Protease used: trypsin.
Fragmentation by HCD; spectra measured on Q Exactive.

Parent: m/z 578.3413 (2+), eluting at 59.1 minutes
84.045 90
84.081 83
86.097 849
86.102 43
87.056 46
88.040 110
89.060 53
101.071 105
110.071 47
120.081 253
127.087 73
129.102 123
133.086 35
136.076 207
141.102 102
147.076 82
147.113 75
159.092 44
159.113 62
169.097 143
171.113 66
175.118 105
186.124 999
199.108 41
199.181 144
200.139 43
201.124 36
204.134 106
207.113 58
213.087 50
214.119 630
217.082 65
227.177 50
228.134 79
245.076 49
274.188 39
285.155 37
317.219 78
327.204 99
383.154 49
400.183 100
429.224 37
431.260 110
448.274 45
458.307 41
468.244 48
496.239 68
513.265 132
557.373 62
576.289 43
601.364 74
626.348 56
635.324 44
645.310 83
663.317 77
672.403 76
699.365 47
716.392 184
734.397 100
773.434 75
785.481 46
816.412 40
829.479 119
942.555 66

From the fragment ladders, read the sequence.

Precursor at m/z 578.3413 and 2+, hence neutral mass 1154.668 Da.

y series read C-terminus first; origin at water plus a proton (19.018):
y1 147.113: +128.095 = K
y2 204.134: +57.021 = G
y3 317.219: +113.085 = L/I
y4 431.260: +114.041 = N
y6 601.364: +170.104 = a gap (could be A + V, or G + L/I, in either order)
y7 716.392: +115.028 = possibly D
y8 829.479: +113.087 = L/I
y9 942.555: +113.076 = L/I
Last y ion to whole peptide (MH+): 213.12 = a gap (could be G + R, or N + V, in either order)

b series | from N-terminus | start H+ (1.007):
b2 214.119: +213.112 = a gap (could be G + R, or N + V, in either order)
b3 327.204: +113.085 = L/I

Putting the steps together: <gap 213.112>LL<gap 115.028><gap 170.104>NLGK. This is not a full sequence. L = Leu or Ile.

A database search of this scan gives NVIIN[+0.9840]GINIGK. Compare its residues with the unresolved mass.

213.112 Da is NV, whose residues add up to 213.111.
115.028 Da is N[+0.9840], whose residues add up to 115.027.
170.104 Da is GI, whose residues add up to 170.106.
Peptide mass: 1154.666 Da (calculated).

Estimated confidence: confident
Annotated peaks: 186.124 [a2], 86.097 [immonium L/I], 214.119 [b2], 716.392 [y7], 199.181 [int(II-CO)], 129.102 [y1-H2O], 829.479 [y8], 431.260 [y4], 204.134 [y2], 400.183 [int(N[+0.9840]GIN)], 327.204 [b3], 84.081 [immonium K-NH3], 228.134 [int(IN)], 317.219 [y3], 147.113 [y1], 601.364 [y6], 171.113 [int(GI)], 942.555 [y9], 227.177 [int(II)], 699.365 [y7-NH3], 87.056 [a1], 200.139 [int(IN-CO)], 285.155 [int(GIN)]